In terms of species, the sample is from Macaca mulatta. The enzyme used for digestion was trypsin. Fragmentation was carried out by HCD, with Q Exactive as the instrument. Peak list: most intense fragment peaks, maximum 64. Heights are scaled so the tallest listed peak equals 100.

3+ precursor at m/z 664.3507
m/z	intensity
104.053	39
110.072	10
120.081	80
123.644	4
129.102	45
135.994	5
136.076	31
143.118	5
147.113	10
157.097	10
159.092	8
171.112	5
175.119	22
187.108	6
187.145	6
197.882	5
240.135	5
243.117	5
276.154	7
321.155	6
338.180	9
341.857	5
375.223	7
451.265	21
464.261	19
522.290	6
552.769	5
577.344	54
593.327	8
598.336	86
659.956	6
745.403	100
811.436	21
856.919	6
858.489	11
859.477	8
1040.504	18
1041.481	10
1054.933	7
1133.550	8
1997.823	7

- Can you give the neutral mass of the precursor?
  Using (m/z − 1.00728) × 3, the mass is 1990.030 Da.

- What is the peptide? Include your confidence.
  VNIHIPEDTNLFFLYR [99%]

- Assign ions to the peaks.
  110.072: immonium H, 120.081: immonium F, 136.076: immonium Y, 175.119: y1, 321.155: y2-NH3, 338.180: y2, 451.265: y3, 464.261: b4, 577.344: b5, 598.336: y4, 745.403: y5, 858.489: y6, 1133.550: b10

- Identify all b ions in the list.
  b4, b5 and b10.